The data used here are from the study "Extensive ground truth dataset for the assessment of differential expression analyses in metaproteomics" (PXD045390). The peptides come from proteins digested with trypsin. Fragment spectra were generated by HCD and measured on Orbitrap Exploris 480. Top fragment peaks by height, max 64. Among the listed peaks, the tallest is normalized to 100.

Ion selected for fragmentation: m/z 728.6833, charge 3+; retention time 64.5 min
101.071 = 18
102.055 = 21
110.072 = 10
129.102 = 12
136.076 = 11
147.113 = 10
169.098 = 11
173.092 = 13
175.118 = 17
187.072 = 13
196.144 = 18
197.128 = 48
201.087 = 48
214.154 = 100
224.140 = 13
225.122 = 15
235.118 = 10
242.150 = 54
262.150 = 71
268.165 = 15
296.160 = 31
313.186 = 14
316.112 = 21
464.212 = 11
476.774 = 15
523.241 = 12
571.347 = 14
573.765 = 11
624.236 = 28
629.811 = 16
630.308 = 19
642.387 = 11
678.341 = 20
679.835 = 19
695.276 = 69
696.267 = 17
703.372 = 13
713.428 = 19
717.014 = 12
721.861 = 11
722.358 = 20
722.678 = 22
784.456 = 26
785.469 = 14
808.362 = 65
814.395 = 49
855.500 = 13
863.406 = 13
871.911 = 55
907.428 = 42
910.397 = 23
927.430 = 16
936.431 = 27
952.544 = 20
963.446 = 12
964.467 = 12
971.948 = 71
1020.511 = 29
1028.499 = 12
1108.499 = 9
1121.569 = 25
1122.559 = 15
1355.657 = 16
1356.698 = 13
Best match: QLAEN[Deamidated]GQSPHTLVIAC[Carbamidomethyl]SDSR 99%
Chemical formula: C89H146N28O34S
Cleavages seen: 17 of 19
Observed mass: 2183.028 Da
Residues the ladder does not order: G6-Q7, S17-D18
Marked peaks: a1 (101.071), imm E (102.055), imm H (110.072), AE-CO internal (173.092), y1 (175.118), AE internal (201.087), a2 (214.154), b2-H2O (224.140), b2-NH3 (225.122), PH internal (235.118), b2 (242.150), y2 (262.150), b3-NH3 (296.160), b3 (313.186), AEN[Deamidated] internal (316.112), y4 (464.212), b10-H2O²⁺ (523.241), b11-H2O²⁺ (573.765), y5 (624.236), y11²⁺ (629.811), b12-H2O²⁺ (630.308), y12²⁺ (678.341), b13-H2O²⁺ (679.835), y6 (695.276), y13²⁺ (721.861), y13²⁺ isotope (722.358), p-H2O³⁺ (722.678), y7 (808.362), y15²⁺ (814.395), y16-NH3²⁺ (863.406), y16²⁺ (871.911), y8 (907.428), y17-H2O²⁺ (927.430), y17²⁺ (936.431), y18-NH3²⁺ (963.446), y18²⁺ (971.948), y9 (1020.511), y19²⁺ (1028.499), y10 (1121.569), y12 (1355.657)